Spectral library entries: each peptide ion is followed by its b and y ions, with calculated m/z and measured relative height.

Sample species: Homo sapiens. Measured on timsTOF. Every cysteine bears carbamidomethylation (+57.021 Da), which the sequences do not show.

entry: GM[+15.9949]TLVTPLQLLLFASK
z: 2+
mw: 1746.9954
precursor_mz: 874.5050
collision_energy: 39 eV
mz: [305.182, 306.112, 419.196, 452.250, 518.264, 565.334, 619.312, 678.419, 716.365, 791.503, 1032.645, 1070.591, 1129.698, 1183.676, 1230.746, 1296.760, 1329.814, 1442.898]
rel: [26, 41, 44, 47, 100, 47, 32, 23, 36, 16, 33, 27, 36, 16, 26, 22, 26, 9]
annotation: ["y3", "b3", "b4", "y4", "b5", "y5", "b6", "y6", "b7", "y7", "y9", "b10", "y10", "b11", "y11", "b12", "y12", "y13"]

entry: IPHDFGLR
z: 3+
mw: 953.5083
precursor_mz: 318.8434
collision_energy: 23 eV
mz: [345.224, 372.693, 421.219, 492.293, 607.320, 744.379]
rel: [27, 100, 46, 63, 49, 44]
annotation: ["y3", "y6++", "y7++", "y4", "y5", "y6"]

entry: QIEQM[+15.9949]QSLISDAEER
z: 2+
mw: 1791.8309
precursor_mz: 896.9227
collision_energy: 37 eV
mz: [371.193, 504.241, 619.268, 646.286, 706.300, 819.384, 974.461, 1019.500, 1147.559, 1294.594, 1422.653]
rel: [65, 99, 69, 100, 88, 70, 52, 99, 29, 49, 52]
annotation: ["b3", "y4", "y5", "b5", "y6", "y7", "b8", "y9", "y10", "y11", "y12"]

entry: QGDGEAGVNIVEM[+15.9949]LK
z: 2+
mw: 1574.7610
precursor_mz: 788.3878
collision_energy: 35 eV
mz: [260.197, 358.136, 407.232, 487.178, 536.275, 558.215, 615.237, 635.343, 714.305, 748.427, 828.348, 862.470, 941.432, 961.539, 1018.560, 1040.501, 1089.597, 1218.640, 1390.688]
rel: [68, 82, 90, 57, 52, 11, 49, 78, 70, 12, 58, 37, 72, 39, 100, 85, 41, 78, 80]
annotation: ["y2", "b4", "y3", "b5", "y4", "b6", "b7", "y5", "b8", "y6", "b9", "y7", "b10", "y8", "y9", "b11", "y10", "y11", "y13"]

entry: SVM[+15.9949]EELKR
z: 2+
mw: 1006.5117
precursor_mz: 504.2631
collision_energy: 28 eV
mz: [334.143, 416.298, 545.341, 674.383, 821.419]
rel: [75, 43, 83, 69, 100]
annotation: ["b3", "y3", "y4", "y5", "y6"]

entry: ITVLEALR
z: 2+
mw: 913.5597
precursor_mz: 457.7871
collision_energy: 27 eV
mz: [359.240, 427.292, 488.283, 601.367, 700.435, 740.455, 801.483]
rel: [15, 21, 22, 40, 100, 21, 60]
annotation: ["y3", "b4", "y4", "y5", "y6", "b7", "y7"]

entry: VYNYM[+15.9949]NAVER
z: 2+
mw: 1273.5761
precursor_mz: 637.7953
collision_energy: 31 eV
mz: [377.182, 588.310, 735.345, 898.409, 1012.452]
rel: [79, 97, 89, 100, 42]
annotation: ["b3", "y5", "y6", "y7", "y8"]

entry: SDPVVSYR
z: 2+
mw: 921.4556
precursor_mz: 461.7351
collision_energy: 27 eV
mz: [338.182, 425.214, 498.256, 524.283, 623.351, 720.404, 835.431]
rel: [34, 39, 46, 100, 43, 89, 38]
annotation: ["y2", "y3", "b5", "y4", "y5", "y6", "y7"]

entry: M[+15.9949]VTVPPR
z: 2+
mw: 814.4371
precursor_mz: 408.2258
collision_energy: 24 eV
mz: [272.172, 348.159, 369.224, 468.293, 569.341, 668.409]
rel: [100, 82, 66, 100, 70, 64]
annotation: ["y2", "b3", "y3", "y4", "y5", "y6"]

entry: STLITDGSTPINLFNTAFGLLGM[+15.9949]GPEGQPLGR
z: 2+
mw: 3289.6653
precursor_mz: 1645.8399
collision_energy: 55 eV
mz: [442.277, 775.383, 910.474, 1114.531, 1227.615, 1397.721]
rel: [57, 88, 27, 100, 64, 46]
annotation: ["y4", "b8", "y9", "y11", "y12", "y14"]

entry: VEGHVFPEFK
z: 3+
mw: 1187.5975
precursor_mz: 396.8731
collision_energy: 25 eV
mz: [294.181, 423.199, 423.224, 452.240, 520.277, 667.345, 669.336, 766.388, 766.413]
rel: [68, 32, 52, 73, 100, 48, 44, 50, 81]
annotation: ["y2", "b4", "y3", "y7++", "y4", "y5", "b6", "b7", "y6"]